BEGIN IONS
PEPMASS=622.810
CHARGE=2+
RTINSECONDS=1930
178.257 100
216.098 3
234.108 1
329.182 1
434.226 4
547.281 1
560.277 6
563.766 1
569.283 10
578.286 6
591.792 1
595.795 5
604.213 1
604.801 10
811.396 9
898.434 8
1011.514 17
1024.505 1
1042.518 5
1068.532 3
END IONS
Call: TTSTRTYSLGSA
Chance of being right: 0.99
Mods: none | Calculated mass: 1243.6044 Da | Backbone bonds with an ion: 7 of 11 | Neutral mass: 1243.605 Da | Order taken from the database: S3-R5, T6-Y7
Peaks accounted for: y3-H2O (216.098), y3 (234.108), y4-H2O (329.182), y5 (434.226), b5 (547.281), b11-H2O^2+ (569.283), b11^2+ (578.286), b7 (811.396), b8 (898.434), b9 (1011.514), y10-H2O (1024.505), y10 (1042.518), b10 (1068.532)

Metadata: Sample from Homo sapiens. Sample conditions: material: brain tumor tissue; clinical group: medulloblastoma; extract: HLA class I immunoprecipitation (W6/32). Enzyme field: none; sample not digested. The instrument in this experiment was Orbitrap Fusion Lumos; ions were fragmented by CID.